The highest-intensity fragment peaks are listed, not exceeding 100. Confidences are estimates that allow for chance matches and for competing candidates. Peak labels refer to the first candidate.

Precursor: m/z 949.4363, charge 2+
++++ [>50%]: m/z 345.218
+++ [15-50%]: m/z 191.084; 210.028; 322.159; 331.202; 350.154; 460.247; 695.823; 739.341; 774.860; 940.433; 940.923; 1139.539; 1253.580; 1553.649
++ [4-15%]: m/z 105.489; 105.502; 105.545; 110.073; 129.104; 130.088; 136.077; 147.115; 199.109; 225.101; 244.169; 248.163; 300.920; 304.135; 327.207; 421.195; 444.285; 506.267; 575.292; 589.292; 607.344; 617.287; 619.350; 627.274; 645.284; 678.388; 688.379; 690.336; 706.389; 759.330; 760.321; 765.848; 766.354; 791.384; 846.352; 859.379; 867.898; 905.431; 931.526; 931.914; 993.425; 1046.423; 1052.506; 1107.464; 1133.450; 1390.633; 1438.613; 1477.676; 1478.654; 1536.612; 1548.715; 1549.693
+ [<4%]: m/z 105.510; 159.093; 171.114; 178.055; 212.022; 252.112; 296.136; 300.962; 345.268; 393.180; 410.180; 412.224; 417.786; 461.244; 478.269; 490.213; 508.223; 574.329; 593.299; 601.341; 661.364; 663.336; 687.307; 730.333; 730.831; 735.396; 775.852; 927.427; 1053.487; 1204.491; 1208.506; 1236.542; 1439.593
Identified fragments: y1 +K at 147.12, y2 +T at 248.16, y3 +P at 345.22, y4 +D at 460.25, y5 +E at 589.29, y6 +T at 690.34, y7 +T at 791.38, y8 +N at 905.43, y9 +F at 1052.51, y10 +S at 1139.54, y11 +N at 1253.58, y12 +H at 1390.63, y12^2 at 695.82, y13 +S at 1477.68, y13^2 at 739.34, y14 +A at 1548.72, y14^2 at 774.86, y15^2 +W at 867.90, b2 +YW at 350.15, b3 +A at 421.20, b4 +S at 508.22, b5 +H at 645.28, b6 +N at 759.33, b7 +S at 846.35, b8 +F at 993.43, b9 +N at 1107.46, b10 +T at 1208.51, b12 +TE at 1438.61, b13 +D at 1553.65, y1-H2O at 129.10, y1-NH3 at 130.09, y3-H2O at 327.21, y11-NH3 at 1236.54, y12-NH3^2 at 687.31, y13-H2O^2 at 730.33, y13-NH3^2 at 730.83, y14-H2O^2 at 765.85, y14-NH3^2 at 766.35, y15-NH3^2 at 859.38, b4-H2O at 490.21, b5-H2O at 627.27, b13-NH3 at 1536.61, a2 at 322.16, a5 at 617.29, p-H2O^2 at 940.43, p-NH3^2 at 940.92, int PT-CO at 171.11, int PT at 199.11, int SH at 225.10, int HN at 252.11, int ASHN at 410.18, imm H at 110.07, imm Y at 136.08, imm W at 159.09
Leading candidate: YWASHNSFNTTEDPTK
Match confidence: 99%
Other candidates: none close
Mods: none | Error: +15.9 ppm | Explained intensity: 72% | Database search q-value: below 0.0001 | Protein: Leucine--tRNA ligase (leuS, A0AAW8RHJ0) | Location: 15-30 | Order taken from the database: none

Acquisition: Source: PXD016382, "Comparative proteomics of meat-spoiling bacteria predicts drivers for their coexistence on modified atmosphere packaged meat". The peptides come from proteins digested with trypsin. Spectra from Q Exactive HF-X, fragmentation method HCD.